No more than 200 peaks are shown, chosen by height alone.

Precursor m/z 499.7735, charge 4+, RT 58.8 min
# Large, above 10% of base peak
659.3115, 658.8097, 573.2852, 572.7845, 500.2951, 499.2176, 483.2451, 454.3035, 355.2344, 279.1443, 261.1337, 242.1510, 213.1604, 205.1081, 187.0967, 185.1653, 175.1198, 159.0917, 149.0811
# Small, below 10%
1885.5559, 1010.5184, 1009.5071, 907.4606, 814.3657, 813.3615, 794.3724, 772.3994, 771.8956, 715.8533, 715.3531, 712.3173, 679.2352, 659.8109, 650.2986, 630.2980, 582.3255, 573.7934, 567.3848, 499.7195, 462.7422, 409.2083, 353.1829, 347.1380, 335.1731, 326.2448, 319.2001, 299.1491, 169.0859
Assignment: VLLQILGDGYINDNHRR (confidence 99%)
Elemental formula: C87H142N28O26 | Calculated monoisotopic mass: 1995.0650 Da | Error: -0.1 ppm
Ion assignments:
658.8097	y11++
572.7845	y9++
213.1604	b2
659.3115	y11++ 13C
185.1653	a2
454.3035	b4
175.1198	y1
573.2852	y9++ 13C
355.2344	int(LLQ)
650.2986	y11-NH3++
326.2448	b3
462.7422	y7++
567.3848	b5
659.8109	y11++ 13C2
715.3531	y12++
715.8533	y12++ 13C
630.2980	y10++
794.3724	y6-NH3
582.3255	y4
772.3994	y13++ 13C
771.8956	y13++
907.4606	y7-NH3

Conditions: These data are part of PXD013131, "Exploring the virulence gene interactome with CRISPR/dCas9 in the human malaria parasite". Sample species: Plasmodium falciparum 3D7. The study identifies proteins associated with var virulence gene regulatory elements in Plasmodium falciparum by targeting a tagged, catalytically inactive Cas9 to var promoters or introns, cross-linking, and immunoprecipitating chromatin for label-free proteomics. A non-targeted dCas9 strain served as background control, with replicate immunoprecipitations per strain. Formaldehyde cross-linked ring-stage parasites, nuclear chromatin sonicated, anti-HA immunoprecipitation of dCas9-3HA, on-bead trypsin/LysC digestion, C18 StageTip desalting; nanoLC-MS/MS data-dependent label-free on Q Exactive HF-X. Experimental condition: strain: 3D7. Proteolysis was carried out with trypsin. Run on Q Exactive HF-X, fragmented with HCD.